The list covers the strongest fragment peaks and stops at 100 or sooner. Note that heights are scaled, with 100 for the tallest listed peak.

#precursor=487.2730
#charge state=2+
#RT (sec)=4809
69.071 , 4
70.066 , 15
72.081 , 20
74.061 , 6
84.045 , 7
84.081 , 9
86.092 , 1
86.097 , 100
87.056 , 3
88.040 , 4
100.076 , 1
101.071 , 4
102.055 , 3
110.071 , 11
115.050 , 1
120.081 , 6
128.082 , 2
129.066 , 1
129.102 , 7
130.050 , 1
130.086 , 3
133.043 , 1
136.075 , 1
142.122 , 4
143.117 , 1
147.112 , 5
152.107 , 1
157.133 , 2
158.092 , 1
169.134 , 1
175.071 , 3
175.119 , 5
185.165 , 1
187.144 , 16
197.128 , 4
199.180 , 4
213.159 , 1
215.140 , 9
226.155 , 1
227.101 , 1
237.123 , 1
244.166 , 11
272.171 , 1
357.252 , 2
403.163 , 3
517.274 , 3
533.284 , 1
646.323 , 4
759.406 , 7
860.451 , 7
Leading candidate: ITLEC(cam)LPK
Assignment confidence: 0.99
Mods: carbamidomethylation on C5 | Theoretical neutral mass: 972.5314 Da | Explained intensity: 71% | Cleavages seen: 7 of 7 | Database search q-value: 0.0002 | Measured neutral mass: 972.531 Da | Residues whose order the peaks leave open: none
Matched peaks: Imm-P 70.07 | Imm-T 74.06 | Imm-E-H2O 84.05 | Imm-K-NH3 84.08 | Imm-L/I 86.10 | Imm-E 102.06 | y1-H2O 129.10 | y1-NH3 130.09 | Imm-C(cam) 133.04 | y1 147.11 | a2 187.14 | b2-H2O 197.13 | b2 215.14 | y2-H2O 226.16 | y2 244.17 | y3 357.25 | internal LEC(cam) 403.16 | y4 517.27 | y5 646.32 | y6 759.41 | y7 860.45

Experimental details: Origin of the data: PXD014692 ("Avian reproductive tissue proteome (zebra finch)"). Derived from Taeniopygia guttata. The sample: run type: fraction series; extract: RIPA buffer protein extract, SDS-PAGE in-gel tryptic digest. Peptides were generated by digestion with trypsin. Measured on Q Exactive (HCD).